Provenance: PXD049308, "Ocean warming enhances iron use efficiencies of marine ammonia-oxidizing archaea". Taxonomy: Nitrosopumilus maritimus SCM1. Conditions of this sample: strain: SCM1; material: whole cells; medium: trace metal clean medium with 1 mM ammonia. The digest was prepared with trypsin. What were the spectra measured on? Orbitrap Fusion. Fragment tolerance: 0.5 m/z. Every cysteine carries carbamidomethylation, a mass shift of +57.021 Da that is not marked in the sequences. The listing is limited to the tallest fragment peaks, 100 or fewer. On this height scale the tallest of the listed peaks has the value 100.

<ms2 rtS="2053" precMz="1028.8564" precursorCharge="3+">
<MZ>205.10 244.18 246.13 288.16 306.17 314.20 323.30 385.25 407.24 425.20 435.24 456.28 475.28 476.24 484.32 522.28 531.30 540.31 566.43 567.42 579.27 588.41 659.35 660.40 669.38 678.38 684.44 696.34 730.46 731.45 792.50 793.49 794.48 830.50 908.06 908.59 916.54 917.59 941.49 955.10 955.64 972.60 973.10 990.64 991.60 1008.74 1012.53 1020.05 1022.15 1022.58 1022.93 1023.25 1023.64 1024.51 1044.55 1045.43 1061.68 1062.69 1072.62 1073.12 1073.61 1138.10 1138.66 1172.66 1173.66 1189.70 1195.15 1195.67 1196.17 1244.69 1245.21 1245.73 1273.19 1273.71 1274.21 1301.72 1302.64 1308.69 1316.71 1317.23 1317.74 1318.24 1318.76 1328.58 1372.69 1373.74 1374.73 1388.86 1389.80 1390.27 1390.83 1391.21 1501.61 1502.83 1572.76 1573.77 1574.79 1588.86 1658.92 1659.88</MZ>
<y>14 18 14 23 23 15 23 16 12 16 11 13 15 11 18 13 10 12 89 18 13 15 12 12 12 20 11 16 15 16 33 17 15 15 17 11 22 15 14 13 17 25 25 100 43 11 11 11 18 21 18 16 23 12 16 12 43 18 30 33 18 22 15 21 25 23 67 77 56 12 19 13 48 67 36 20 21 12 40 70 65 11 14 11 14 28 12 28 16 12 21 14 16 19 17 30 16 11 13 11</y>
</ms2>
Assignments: 990.64: y9; 566.43: y5; 1195.15: y23++; 1317.74: y12; 1273.19: y25++; 991.60: y9 iso1; 1061.68: y10; 1316.71: y26++; 792.50: y7; 1072.62: y21++; 1388.86: y13; 972.60: y19++ or y9-H2O; 288.16: b3-H2O; 306.17: b3; 1189.70: y11; 1138.10: y22++ or b23-H2O++; 1172.66: y11-NH3; 678.38: b7-H2O or y6-NH3; 567.42: y5 iso1; 1022.15: y20++; 244.18: y2; 1062.69: y10 iso1; 793.49: y7 iso1; 908.06: y18++; 1389.80: y13 iso1; 696.34: b7; 205.10: b2; 941.49: b9; 1658.92: y16; 579.27: b6-H2O; 522.28: b5-H2O; 1244.69: y24++; 540.31: b5; 1308.69: b26++; 1390.27: y27++; 435.24: b4-H2O; 1659.88: y16 iso1; 1012.53: b20++; 531.30: y10++
Top candidate: FGTFSGVNMTVEGVAAQAQQAPTPEPPKPK - very high, 99%
Mods: none
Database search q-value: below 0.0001
From protein: Trans-sialidase (Nmar_0558, A9A241)
Precursor neutral mass: 3083.547 Da
Residues the ladder does not order: F1-G2, N8-M9, V11-E12, G13-V14, A15-Q17, P22-T23, P24-E25, P27-K28, P29-K30